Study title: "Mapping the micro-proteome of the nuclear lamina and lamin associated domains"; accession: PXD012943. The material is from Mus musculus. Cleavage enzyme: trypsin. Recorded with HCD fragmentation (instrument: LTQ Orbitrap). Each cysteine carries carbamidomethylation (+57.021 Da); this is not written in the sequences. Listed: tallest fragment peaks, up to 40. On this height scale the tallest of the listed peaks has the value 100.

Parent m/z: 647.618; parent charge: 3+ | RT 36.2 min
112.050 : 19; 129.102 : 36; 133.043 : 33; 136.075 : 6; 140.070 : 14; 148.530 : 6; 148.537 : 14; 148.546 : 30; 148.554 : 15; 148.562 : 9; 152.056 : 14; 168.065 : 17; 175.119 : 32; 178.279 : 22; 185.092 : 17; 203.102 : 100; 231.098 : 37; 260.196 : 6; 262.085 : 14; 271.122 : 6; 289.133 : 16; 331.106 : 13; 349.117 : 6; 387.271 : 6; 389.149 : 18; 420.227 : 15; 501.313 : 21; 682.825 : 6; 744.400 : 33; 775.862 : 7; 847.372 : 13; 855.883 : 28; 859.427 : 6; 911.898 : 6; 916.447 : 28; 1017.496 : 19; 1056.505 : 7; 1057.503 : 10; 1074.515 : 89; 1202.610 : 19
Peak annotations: 175.119 is y1 +R, 387.271 is y3 +LV, 501.313 is y4 +N, 744.400 is y6 +NE, 859.427 is y7 +D, 916.447 is y8 +G, 1017.496 is y9 +T, 1074.515 is y10 +G, 1202.610 is y11 +K, 775.862 is y14(2+) +STC, 855.883 is y15(2+) +C, 231.098 is b2 +TE, 1056.505 is y10-H2O, 847.372 is y15-NH3(2+), 203.102 is a2, 262.085 is int. TC, 289.133 is int. CK, 331.106 is int. CST-H2O, 349.117 is int. CST, 133.043 is Imm-C(cam)
Match: TECSTCKGTGDNENLVR
Chance of being right: 0.99
Modified residues: only the fixed ones | Elemental formula: C74H125N25O32S2 | Theoretical neutral mass: 1939.8364 Da | Bonds covered: 11 of 16 | From protein: PHD finger protein 14 (Phf14, Q9D4H9) | Protein positions: 862-878 | Species: Mus musculus | Neutral mass: 1939.832 Da | Order not shown by the fragments: T1-E2, S4-C6, N12-E13, L15-V16